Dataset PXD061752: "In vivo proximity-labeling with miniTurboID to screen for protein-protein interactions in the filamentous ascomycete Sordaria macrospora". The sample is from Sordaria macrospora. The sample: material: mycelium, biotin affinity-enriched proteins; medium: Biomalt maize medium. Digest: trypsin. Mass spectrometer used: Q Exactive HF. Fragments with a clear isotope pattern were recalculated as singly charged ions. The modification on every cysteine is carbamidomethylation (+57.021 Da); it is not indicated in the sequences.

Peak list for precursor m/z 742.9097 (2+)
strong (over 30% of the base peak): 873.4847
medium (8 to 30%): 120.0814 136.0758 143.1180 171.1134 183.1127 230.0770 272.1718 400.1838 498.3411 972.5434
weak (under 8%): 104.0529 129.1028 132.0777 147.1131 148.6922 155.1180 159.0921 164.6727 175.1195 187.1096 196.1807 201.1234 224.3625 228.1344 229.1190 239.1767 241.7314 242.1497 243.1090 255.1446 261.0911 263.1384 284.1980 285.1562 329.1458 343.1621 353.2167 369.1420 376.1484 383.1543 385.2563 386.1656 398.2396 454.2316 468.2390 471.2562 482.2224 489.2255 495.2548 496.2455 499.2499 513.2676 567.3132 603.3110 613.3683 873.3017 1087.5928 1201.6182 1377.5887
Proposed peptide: IGINDVPYDLLPR (very high)
Modifications: none
Monoisotopic mass: 1483.8035 Da
Precursor mass error: +0.9 ppm
Explained intensity: 69%
Cleavages seen: 10 of 12
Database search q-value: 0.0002
Source protein: Uncharacterized protein (SMACR_03665, A0A8S8ZZV3)
Protein's organism: Sordaria macrospora
Observed mass: 1483.805 Da
Residues whose order the peaks leave open: I1-G2, P7-Y8
Peak assignments: 136.0758 = Y immonium, 143.1180 = a2, 171.1134 = b2, 175.1195 = y1, 201.1234 = int. DL-CO, 228.1344 = int. IN, 229.1190 = int. DL, 230.0770 = int. ND, 255.1446 = y2-NH3, 272.1718 = y2, 284.1980 = b3, 285.1562 = int. GIN, 329.1458 = int. NDV, 343.1621 = int. IND, 376.1484 = int. PYD, 385.2563 = y3, 398.2396 = b4, 400.1838 = int. GIND, 495.2548 = b5-H2O, 496.2455 = b5-NH3, 498.3411 = y4, 513.2676 = b5, 613.3683 = y5, 873.4847 = y7, 1201.6182 = y10